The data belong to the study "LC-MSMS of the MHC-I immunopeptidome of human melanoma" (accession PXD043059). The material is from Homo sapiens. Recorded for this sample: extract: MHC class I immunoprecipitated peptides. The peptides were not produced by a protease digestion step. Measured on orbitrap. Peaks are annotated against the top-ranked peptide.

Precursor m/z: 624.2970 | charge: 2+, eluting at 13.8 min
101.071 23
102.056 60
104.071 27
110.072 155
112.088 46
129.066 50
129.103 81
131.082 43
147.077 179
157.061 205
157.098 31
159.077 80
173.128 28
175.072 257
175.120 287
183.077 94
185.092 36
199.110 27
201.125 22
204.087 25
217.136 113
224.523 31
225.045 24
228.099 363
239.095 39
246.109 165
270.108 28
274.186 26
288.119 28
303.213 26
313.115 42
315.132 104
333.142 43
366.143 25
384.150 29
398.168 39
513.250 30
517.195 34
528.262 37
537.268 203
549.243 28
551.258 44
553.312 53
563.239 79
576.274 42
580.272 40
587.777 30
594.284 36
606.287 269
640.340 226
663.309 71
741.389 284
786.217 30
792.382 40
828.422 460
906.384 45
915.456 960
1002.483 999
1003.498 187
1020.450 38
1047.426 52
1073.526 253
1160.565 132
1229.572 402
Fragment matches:
imm R-NH3: 112.088
internal SA-CO: 131.082
a2: 147.077
b2-H2O: 157.061
internal SA: 159.077
b2: 175.072
y1: 175.120
b3-H2O: 228.099
b3: 246.109
y2: 303.213
b4-H2O: 315.132
b4: 333.142
y10-H2O^2+: 528.262
y10^2+: 537.268
y4: 553.312
y5: 640.340
y6: 741.389
y7: 828.422
y8: 915.456
y9: 1002.483
y10: 1073.526
y11: 1160.565
Sequence: SSASSSTSSYKR - 99%
Elemental formula: C49H82N16O22 | Theoretical neutral mass: 1246.5790 Da | Error: +0.4 ppm | Matched intensity: 68% | Bond coverage: 10 of 11 | Taxon: Homo sapiens | Measured neutral mass: 1246.579 Da | Residues whose order the peaks leave open: S9-Y10